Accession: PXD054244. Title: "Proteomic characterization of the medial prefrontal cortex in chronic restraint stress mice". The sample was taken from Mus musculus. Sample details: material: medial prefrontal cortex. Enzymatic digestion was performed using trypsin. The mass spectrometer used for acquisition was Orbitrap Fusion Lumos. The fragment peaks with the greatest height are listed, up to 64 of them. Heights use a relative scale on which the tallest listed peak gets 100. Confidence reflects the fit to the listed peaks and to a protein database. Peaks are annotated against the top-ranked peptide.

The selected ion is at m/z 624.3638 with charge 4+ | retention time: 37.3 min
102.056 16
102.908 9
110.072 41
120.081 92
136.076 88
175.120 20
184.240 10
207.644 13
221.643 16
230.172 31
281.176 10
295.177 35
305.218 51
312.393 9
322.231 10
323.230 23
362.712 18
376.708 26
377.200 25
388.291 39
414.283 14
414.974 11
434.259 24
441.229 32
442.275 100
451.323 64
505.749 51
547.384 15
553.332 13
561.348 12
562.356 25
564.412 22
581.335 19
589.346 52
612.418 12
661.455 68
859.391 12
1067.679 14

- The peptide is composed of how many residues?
  Length: 12 residues.

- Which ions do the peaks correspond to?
  102.06 is imm(E) | 110.07 is imm(H) | 120.08 is imm(F) | 136.08 is imm(Y) | 221.64 is b1++ | 295.18 is b2++ | 305.22 is intact tag | 376.71 is b3++ | 414.28 is a1 | 441.23 is b4++ | 442.28 is b1 | 451.32 is y1 | 505.75 is b5++ | 547.38 is y4++ | 561.35 is a2 | 562.36 is internal-EK[TMTpro] | 564.41 is y2 | 589.35 is b2 | 661.46 is y3

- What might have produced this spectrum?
  [TMTpro]-HFYEEYVEK[TMTpro]PLK[TMTpro]
Confidence: 0.99

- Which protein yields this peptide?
  Bromodomain-containing protein 7 (Brd7, O88665), residues 13 to 24.

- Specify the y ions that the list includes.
  y1, y2, y3 and y4.

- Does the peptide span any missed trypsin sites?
  No site was missed.